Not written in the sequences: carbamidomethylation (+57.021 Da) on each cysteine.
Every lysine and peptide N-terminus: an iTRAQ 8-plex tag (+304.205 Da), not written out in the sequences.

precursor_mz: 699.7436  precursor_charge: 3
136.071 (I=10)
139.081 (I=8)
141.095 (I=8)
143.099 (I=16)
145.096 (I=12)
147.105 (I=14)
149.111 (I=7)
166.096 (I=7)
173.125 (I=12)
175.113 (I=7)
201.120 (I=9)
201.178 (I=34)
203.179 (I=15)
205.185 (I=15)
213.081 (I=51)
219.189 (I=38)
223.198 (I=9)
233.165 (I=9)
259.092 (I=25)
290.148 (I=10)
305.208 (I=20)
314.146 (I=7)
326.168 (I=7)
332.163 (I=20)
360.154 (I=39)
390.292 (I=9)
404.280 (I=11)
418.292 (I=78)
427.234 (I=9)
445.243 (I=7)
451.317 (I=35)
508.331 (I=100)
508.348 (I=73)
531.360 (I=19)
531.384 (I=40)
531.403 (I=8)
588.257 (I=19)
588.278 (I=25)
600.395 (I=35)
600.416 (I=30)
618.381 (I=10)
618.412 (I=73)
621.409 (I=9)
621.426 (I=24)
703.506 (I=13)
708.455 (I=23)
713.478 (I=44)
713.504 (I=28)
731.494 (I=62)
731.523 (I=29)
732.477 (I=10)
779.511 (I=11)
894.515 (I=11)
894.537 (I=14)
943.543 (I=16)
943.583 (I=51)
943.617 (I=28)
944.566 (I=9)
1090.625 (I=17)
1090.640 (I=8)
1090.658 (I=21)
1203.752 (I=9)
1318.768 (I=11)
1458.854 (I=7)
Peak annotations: 451.317: y1, 508.348: y2, 621.426: y3, 708.455: y4, 894.515: y6, 418.292: b1, 531.384: b2, 618.412: b3, 731.494: b4, 943.583: b6, 1090.640: b7, 1203.752: b8, 1318.768: b9, 600.395: b3-H2O, 713.478: b4-H2O, 703.506: a4, 326.168: int. LPD, 360.154: int. PDF
Suggested sequence: LLSLPDFLDASIGK (0.99)
Chemical formula: C83[13C]14H161N21[15N]2O27
Calculated monoisotopic mass: 2096.2343 Da
Matched intensity: 44%
Backbone bonds with an ion: 12 of 13
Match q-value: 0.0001

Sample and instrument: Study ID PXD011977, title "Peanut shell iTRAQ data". Sample organism: Arachis hypogaea. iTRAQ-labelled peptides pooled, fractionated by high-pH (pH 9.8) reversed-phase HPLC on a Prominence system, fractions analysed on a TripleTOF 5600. Conditions of this sample: run type: fraction series; material: shell; extract: high-pH reversed-phase peptide fraction; itraq channels: mixed treatment conditions. Digested with trypsin. The instrument in this experiment was TripleTOF 5600.